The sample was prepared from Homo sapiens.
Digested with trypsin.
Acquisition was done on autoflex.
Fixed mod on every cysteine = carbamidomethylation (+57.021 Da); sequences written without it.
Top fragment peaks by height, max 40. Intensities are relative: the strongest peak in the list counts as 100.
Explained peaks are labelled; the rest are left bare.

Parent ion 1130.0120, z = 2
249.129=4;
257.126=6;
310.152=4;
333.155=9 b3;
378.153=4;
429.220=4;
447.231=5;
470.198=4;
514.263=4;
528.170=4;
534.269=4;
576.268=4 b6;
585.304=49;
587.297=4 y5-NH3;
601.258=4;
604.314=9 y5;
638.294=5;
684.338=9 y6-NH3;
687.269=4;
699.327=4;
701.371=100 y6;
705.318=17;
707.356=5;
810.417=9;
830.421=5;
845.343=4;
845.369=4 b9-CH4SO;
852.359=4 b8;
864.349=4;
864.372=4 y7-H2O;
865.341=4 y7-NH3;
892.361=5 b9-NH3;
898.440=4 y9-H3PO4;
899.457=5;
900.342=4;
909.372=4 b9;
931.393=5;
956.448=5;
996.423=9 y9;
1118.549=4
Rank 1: FGQAATM(+15.99)EGIGAIGGT(+79.97)PPAFNR - 0.90
Formula: C95H148N27O33PS
Calculated mass: 2258.0191 Da
Precursor error: -4.3 ppm
Intensity explained: 50%
Backbone bonds with an ion: 7 of 21
Protein: Non-POU domain-containing octamer-binding protein (NONO, Q15233)
Protein positions: 435-456
Precursor neutral mass: 2258.009 Da
Order not shown by the fragments: F1-Q3, A4-T6, M7-E8, I10-I13, G14-T16, P18-R22